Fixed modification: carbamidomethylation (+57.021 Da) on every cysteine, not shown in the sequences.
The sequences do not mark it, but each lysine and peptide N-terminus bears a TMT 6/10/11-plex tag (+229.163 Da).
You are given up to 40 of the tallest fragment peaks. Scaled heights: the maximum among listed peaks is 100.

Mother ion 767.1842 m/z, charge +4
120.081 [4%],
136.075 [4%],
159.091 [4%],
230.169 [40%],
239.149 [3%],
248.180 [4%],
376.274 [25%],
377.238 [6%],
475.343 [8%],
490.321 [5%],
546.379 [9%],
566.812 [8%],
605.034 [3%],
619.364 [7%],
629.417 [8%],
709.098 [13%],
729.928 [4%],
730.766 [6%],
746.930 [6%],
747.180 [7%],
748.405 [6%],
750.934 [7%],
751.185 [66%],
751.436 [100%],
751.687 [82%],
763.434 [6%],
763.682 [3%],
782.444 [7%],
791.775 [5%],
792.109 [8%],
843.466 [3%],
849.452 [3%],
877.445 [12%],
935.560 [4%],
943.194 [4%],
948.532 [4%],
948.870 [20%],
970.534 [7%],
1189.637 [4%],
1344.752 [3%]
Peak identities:
  376.274 y1
  475.343 y2
  546.379 y3
  377.238 b1
  490.321 b2
  619.364 b3
  748.405 b4
  877.445 b5
  566.812 b7 2+
  605.034 b11 3+
  791.775 b16 3+
  629.417 y4-CH4SO
  1189.637 y9-CH4SO
  849.452 a5
  751.185 p-CH4SO 4+
  120.081 immonium F
  136.075 immonium Y
  230.169 tag ion
  751.436 p-CH4SO 4+ M+1
  751.687 p-CH4SO 4+ M+2
  792.109 b16 3+ M+1
Peptide candidates:
#1 FLEEEVRPLLKPYGNEM(ox)AVK, 99%
Formula: C132[13C]12H232N29[15N]3O38S | Theoretical neutral mass: 3064.7240 Da | Precursor mass error: -5.3 ppm | Explained intensity: 78% | Backbone bonds with an ion: 11 of 19 | Species: Mus musculus | Residues the ladder does not order: V6-R7, P8-K11, P12-E16

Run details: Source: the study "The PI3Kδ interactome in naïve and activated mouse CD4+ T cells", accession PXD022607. Species sampled: Mus musculus. Conditions of this sample: material: CD4+ T cell blasts; extract: streptavidin affinity purification; mixed: p110δ-AviTag vs control pull-down, unstimulated vs TCR-stimulated. Digestion protease: trypsin. Spectra were recorded on Q Exactive Plus using HCD fragmentation.